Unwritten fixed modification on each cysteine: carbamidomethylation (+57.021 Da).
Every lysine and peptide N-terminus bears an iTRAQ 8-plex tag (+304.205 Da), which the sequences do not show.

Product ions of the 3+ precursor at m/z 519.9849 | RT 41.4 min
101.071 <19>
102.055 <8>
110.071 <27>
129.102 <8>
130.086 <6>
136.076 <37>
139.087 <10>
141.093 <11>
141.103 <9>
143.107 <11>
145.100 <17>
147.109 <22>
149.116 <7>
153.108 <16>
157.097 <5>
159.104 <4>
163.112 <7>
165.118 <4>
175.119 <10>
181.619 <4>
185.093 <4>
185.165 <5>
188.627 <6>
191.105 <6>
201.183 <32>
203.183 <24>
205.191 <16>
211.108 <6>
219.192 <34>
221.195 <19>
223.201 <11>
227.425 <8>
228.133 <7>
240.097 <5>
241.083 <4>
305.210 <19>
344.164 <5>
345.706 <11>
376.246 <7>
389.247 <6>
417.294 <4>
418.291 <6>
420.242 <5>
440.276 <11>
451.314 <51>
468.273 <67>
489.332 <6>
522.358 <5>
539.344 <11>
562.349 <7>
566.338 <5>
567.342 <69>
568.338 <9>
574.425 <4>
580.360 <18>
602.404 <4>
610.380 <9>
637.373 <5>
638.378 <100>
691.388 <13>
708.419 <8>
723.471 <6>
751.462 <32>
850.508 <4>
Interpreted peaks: imm Q (101.071); imm E (102.055); imm Y (136.076); int. VQ (228.133); intact tag (305.210); y3-H2O 2+ (345.706); a1 (440.276); y1 (451.314); b1 (468.273); a2 (539.344); y2-H2O (562.349); b2 (567.342); y2 (580.360); a3 (610.380); b3 (638.378); y3-NH3 (691.388); y3 (708.419); a4 (723.471); b4 (751.462)
Peptide: YVALVQEK
How sure: fairly high, 95%
Could also be: none close
Modifications: only the fixed ones; Monoisotopic mass: 1556.9388 Da; Precursor error: -3.8 ppm; Explained intensity: 54%; Bond coverage: 7 of 7; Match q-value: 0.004; Order not shown by the fragments: none

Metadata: Species: Capra hircus. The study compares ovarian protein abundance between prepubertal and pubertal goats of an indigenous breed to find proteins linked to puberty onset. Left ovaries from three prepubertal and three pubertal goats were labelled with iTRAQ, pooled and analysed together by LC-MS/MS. The sample: strain: Anhui white goat; material: ovary; itraq mix: prepubertal and pubertal ovaries. enzyme=trypsin. MS used: Q Exactive HF.